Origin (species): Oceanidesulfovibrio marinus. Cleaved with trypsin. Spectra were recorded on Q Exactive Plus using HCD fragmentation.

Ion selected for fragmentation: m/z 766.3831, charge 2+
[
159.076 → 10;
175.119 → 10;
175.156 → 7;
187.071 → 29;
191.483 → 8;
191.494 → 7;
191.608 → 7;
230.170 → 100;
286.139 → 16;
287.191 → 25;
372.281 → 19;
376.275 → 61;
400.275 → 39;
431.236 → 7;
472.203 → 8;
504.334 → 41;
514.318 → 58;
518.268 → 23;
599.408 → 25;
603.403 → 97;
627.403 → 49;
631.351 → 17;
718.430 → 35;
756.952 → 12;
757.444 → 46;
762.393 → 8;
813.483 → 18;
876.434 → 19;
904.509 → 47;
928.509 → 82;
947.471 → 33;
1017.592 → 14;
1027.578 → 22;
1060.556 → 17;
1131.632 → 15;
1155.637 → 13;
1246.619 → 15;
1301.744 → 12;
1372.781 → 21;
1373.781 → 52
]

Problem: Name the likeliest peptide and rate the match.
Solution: {"DAVGEIANMISGQAR": 0.99}

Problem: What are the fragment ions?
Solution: 159.08 is a2 | 175.12 is y1 | 187.07 is b2 | 286.14 is b3 | 431.24 is y4 | 472.20 is b5 | 518.27 is y5 | 631.35 is y6 | 762.39 is y7 | 876.43 is y8 | 947.47 is y9 | 1060.56 is y10 | 1246.62 is y12

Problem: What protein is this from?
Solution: Chemotaxis protein CheX (DQK91_15550, A0A6P1ZDF9), residues 90 to 104.

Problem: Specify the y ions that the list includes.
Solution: y1, y4, y5, y6, y7, y8, y9, y10 and y12.

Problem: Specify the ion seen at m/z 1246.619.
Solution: Ion y12 is the peak at m/z 1246.619: the last 12 residues (GEIANMISGQAR), charge 1+.